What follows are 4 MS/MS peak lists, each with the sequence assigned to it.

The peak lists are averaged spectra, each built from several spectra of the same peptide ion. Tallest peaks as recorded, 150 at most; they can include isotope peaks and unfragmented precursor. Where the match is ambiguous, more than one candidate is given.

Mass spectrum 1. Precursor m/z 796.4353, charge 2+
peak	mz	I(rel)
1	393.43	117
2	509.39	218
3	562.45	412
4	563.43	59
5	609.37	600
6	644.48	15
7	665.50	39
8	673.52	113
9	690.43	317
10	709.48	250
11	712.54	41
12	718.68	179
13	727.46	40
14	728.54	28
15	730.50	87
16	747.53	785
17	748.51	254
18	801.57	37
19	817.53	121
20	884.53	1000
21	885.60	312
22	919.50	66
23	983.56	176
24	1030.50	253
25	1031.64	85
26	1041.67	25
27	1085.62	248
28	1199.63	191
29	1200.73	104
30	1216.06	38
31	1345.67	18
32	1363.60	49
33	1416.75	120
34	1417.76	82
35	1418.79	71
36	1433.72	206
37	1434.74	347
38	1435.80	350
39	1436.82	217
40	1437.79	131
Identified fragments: 562.45 y2 +WK[TMT6plex] | 690.43 y3 +Q | 747.53 y4 +G | 884.53 y5 +H | 983.56 y6 +V | 1199.63 y8 +DT | 393.43 b1 +[TMT6plex]-Y | 609.37 b3 +DT | 1030.50 b7 | 730.50 y4-NH3 | 817.53 a5 | 563.43 y2 M+1 | 748.51 y4 M+1 | 885.60 y5 M+1 | 1031.64 b7 M+1 | 1200.73 y8 M+1
Sequence: [TMT6plex]-YDTVHGQWK[TMT6plex]
Assignment confidence: very high
Competing matches: none close
Order taken from the database: D2-T3, W8-K9

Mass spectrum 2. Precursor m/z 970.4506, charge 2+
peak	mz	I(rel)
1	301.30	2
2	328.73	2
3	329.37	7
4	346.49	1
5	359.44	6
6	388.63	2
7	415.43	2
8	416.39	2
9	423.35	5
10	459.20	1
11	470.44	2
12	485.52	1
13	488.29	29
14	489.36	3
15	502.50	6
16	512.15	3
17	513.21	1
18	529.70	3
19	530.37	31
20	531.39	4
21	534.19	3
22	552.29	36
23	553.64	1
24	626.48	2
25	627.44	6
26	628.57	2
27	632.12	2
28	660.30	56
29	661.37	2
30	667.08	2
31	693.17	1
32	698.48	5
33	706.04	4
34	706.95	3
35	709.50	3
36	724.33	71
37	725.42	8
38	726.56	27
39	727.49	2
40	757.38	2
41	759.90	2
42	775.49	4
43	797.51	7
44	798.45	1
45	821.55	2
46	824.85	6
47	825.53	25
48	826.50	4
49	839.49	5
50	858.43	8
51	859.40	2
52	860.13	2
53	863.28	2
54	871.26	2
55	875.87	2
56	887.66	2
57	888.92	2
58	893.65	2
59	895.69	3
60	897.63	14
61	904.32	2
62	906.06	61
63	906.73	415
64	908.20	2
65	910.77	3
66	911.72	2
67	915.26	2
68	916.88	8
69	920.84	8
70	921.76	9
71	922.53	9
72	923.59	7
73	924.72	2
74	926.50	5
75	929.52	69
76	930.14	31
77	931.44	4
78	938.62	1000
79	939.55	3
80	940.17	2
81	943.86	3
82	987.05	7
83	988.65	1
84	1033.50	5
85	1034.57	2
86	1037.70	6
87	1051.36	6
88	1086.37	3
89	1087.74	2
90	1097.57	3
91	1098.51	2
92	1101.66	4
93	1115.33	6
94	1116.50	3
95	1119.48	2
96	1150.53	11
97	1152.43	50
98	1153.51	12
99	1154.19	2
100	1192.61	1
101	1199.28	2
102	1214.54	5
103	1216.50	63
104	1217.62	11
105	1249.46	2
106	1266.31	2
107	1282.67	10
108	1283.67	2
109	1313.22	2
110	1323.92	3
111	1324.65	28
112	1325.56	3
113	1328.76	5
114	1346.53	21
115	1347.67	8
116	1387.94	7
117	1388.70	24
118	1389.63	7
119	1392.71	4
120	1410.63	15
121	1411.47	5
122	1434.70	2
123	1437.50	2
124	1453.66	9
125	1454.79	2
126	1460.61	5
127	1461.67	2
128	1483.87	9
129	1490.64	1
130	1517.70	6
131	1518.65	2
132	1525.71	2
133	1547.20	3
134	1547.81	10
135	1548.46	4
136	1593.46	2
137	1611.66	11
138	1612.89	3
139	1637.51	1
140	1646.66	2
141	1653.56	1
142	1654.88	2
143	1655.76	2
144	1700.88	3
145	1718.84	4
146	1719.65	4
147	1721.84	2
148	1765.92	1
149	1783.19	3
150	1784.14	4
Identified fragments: 552.29 y4 | 724.33 y6 +GD | 530.37 b3 +[TMT6plex]-VSN | 726.56 b5 +PV | 825.53 b6 +V | 1216.50 b9 +EM[Oxidation]D | 1388.70 b11 +GD | 531.39 b3 M+1 | 725.42 y6 M+1 | 727.49 b5 M+1 | 826.50 b6 M+1 | 1217.62 b9 M+1 | 1389.63 b11 M+1
Sequence: [TMT6plex]-VSNPVVEM[Oxidation]DGDEM[Oxidation]TR
Assignment confidence: high
Competing matches: none close
Order taken from the database: V1-N3, P4-V5, E7-D9, G10-D11, E12-R15

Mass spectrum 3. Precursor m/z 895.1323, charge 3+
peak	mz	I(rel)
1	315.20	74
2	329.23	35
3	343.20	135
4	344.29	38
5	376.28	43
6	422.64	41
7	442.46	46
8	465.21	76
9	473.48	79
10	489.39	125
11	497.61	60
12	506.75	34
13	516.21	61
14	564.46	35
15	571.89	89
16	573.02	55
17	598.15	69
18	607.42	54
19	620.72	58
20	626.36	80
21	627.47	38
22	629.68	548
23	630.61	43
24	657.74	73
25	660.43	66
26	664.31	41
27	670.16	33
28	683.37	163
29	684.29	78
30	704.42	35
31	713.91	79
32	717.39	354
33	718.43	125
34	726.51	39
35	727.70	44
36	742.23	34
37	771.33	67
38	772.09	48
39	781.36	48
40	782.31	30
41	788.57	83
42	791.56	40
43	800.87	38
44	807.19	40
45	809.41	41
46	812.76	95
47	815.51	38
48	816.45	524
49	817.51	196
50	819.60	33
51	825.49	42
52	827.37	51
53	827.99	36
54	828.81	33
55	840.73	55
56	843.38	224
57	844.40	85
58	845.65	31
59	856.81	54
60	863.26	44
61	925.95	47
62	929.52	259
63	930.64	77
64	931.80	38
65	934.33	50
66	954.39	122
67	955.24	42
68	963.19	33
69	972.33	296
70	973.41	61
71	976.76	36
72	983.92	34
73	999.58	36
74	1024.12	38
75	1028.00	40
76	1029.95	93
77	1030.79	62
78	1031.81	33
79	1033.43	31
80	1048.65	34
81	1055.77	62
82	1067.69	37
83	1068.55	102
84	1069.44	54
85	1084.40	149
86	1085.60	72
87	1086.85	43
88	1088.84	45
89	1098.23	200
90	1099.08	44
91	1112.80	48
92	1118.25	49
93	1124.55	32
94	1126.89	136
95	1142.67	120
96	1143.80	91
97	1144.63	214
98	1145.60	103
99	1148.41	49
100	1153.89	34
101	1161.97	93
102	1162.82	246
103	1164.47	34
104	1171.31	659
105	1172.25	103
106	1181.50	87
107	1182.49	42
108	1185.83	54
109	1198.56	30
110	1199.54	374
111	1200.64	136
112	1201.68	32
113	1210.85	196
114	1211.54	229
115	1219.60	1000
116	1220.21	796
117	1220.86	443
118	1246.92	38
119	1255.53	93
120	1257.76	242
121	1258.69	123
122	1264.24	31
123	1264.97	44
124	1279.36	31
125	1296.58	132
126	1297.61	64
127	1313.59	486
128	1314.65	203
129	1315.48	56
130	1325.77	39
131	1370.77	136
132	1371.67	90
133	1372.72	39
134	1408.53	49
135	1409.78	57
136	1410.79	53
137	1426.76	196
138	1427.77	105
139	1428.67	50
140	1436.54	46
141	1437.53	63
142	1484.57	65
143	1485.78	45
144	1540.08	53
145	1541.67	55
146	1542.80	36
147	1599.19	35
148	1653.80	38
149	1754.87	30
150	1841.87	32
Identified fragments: 489.39 y5 | 626.36 y6 +H | 683.37 y7 +G | 843.38 y8 +C[Carbamidomethyl] | 972.33 y9 +E | 1142.67 y11 +GL | 571.89 y11++ | 1199.54 y12 +G | 1313.59 y13 +N | 1426.76 y14 +I | 713.91 y14++ | 1653.80 y16 +NI | 827.37 y16++ | 1754.87 y17 +T | 1171.31 y23++ | 660.43 b4 | 717.39 b5 +G | 816.45 b6 +V | 929.52 b7 +L | 1144.63 b9 +TN | 1257.76 b10 +I | 629.68 b10++ | 1370.77 b11 +I | 1029.95 b18++ | 1098.23 b19++ +H | 1126.89 b20++ +G | 1219.60 b22++ +AD | 1255.53 b23++ +A | 954.39 y9-H2O | 1068.55 y10-NH3 | 1181.50 y12-H2O | 1296.58 y13-NH3 | 1210.85 b22-H2O++ | 788.57 a6 | 343.20 b1 or y3-H2O | 1161.97 b21++ or y23-H2O++ | 627.47 y6 M+1 | 684.29 y7 M+1 | 718.43 b5 M+1 | 817.51 b6 M+1 | 844.40 y8 M+1 | 930.64 b7 M+1 | 955.24 y9-H2O M+1 | 973.41 y9 M+1 | 1069.44 y10-NH3 M+1 | 1143.80 y11 M+1 | 1145.60 b9 M+1 | 1200.64 y12 M+1 | 1258.69 b10 M+1 | 1297.61 y13-NH3 M+1 | 1314.65 y13 M+1 | 1371.67 b11 M+1 | 1427.77 y14 M+1
Sequence: [TMT6plex]-LPGYGVLTNIINGGLEC[Carbamidomethyl]GHGADAR
Assignment confidence: very high
Competing matches: none close
Order taken from the database: P2-Y4, G14-L15, A21-D22

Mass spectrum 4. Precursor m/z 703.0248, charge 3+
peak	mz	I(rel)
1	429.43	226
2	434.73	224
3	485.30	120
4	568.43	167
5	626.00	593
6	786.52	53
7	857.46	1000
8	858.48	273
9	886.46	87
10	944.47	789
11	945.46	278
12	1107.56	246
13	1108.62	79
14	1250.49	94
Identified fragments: 485.30 y3 +YFR | 857.46 y6 +PQF | 429.43 y6++ | 944.47 y7 +S | 1107.56 y8 +Y | 886.46 b6 | 1250.49 b9 +NYS | 626.00 b9++ | 434.73 b6-H2O++ | 858.48 y6 M+1 | 945.46 y7 M+1 | 1108.62 y8 M+1
Sequence: [TMT6plex]-HTAFVTNYSPQFYFR
Assignment confidence: high
Competing matches: none close
Order taken from the database: H1-T6, P10-F12, Y13-R15

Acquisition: The biological source of the sample is Zea mays. Fragmentation = CID. Fragment tolerance: 0.5 m/z.